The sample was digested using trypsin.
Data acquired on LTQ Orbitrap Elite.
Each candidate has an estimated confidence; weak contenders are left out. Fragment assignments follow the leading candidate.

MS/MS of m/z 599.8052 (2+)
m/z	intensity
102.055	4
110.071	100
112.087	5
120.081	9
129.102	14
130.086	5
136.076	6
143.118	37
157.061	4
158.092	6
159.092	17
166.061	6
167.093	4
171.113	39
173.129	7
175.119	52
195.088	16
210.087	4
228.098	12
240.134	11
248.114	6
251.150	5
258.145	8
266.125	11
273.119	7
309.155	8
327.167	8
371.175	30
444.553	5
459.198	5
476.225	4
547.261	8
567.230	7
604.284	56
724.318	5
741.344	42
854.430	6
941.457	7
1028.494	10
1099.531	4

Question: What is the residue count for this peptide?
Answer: 11 residues.

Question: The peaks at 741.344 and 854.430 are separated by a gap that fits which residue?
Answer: For a gap of 113.086, the match is leucine or isoleucine (L/I), with residue mass 113.084.

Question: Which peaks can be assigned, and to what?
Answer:
* 175.119 = y1 +R
* 476.225 = y3 +WD
* 547.261 = y4 +A
* 604.284 = y5 +G
* 741.344 = y6 +H
* 371.175 = y6(2+)
* 854.430 = y7 +I
* 941.457 = y8 +S
* 1028.494 = y9 +S
* 1099.531 = y10 +A
* 171.113 = b2 +VA
* 258.145 = b3 +S
* 158.092 = y1-NH3
* 273.119 = y2-NH3
* 459.198 = y3-NH3
* 724.318 = y6-NH3
* 240.134 = b3-H2O
* 327.167 = b4-H2O
* 143.118 = a2
* 167.093 = int(HG-CO)
* 195.088 = int(HG)
* 251.150 = int(IH)
* 266.125 = int(HGA)
* 110.071 = H immonium
* 112.087 = R-NH3 immonium
* 159.092 = W immonium

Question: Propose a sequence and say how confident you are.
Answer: VASSIHGAWDR
Certainty: secure, 99%

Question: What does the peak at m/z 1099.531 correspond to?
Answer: Ion: y10. m/z: 1099.531. Corresponds to the last 10 residues (ASSIHGAWDR), charge 1+.

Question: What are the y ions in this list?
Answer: y1, y3, y4, y5, y6, y7, y8, y9 and y10.

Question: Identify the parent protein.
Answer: Mitochondrial-processing peptidase subunit beta (CLF_101625, G7Y663, Clonorchis sinensis), residues 300 to 310; it is shared, with other genes numbering 1.

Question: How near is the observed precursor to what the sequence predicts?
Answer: Error +5.6 ppm vs. calculated m/z 599.8018.